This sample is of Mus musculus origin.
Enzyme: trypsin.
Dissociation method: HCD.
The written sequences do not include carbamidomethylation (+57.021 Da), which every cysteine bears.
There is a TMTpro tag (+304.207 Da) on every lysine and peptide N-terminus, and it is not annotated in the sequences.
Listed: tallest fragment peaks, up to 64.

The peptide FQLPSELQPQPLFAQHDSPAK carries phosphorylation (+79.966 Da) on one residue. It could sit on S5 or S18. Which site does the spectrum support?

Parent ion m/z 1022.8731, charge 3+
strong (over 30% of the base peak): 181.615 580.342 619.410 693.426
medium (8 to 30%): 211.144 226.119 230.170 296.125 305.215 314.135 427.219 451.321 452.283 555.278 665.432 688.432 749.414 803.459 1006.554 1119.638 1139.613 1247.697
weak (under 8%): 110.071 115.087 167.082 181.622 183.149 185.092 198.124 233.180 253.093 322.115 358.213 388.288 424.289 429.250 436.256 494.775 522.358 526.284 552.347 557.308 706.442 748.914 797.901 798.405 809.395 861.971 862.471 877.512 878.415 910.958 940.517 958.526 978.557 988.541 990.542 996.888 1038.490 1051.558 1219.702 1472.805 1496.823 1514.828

Localized to S18: FQLPSELQPQPLFAQHDS[Phospho]PAK. Ion evidence (b(6) at 1006.554, b(7) at 1119.638 and b(8) at 1247.697) fits S18, not S5.

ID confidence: high
Assigned peaks:
* 110.071 = imm H
* 167.082 = internal-PS-H2O
* 183.149 = internal-LP-CO
* 185.092 = internal-PS
* 198.124 = internal-QP-CO
* 211.144 = internal-LP
* 226.119 = internal-QP
* 253.093 = internal-HD
* 296.125 = internal-PSE-H2O
* 305.215 = tag ion
* 314.135 = internal-PSE
* 358.213 = internal-PLF
* 424.289 = a(1)
* 427.219 = internal-LPSE
* 429.250 = internal-PLFA
* 436.256 = internal-PQPL
* 451.321 = y(1)
* 452.283 = b(1)
* 522.358 = y(2)
* 552.347 = a(2)
* 555.278 = internal-PSELQ
* 557.308 = internal-PLFAQ
* 580.342 = b(2)
* 619.410 = y(3)
* 665.432 = a(3)
* 688.432 = y(4)-H3PO4
* 693.426 = b(3)
* 748.914 = y(11)-H3PO4++
* 749.414 = y(11)-H3PO4++ iso1
* 797.901 = y(11)++
* 798.405 = y(11)++ iso1
* 803.459 = y(5)-H3PO4
* 877.512 = b(5)
* 940.517 = y(6)-H3PO4
* 978.557 = a(6)
* 988.541 = b(6)-H2O
* 1006.554 = b(6)
* 1038.490 = y(6)
* 1119.638 = b(7)
* 1139.613 = y(8)-H3PO4
* 1219.702 = a(8)
* 1247.697 = b(8)
* 1472.805 = b(10)
* 1496.823 = y(11)-H3PO4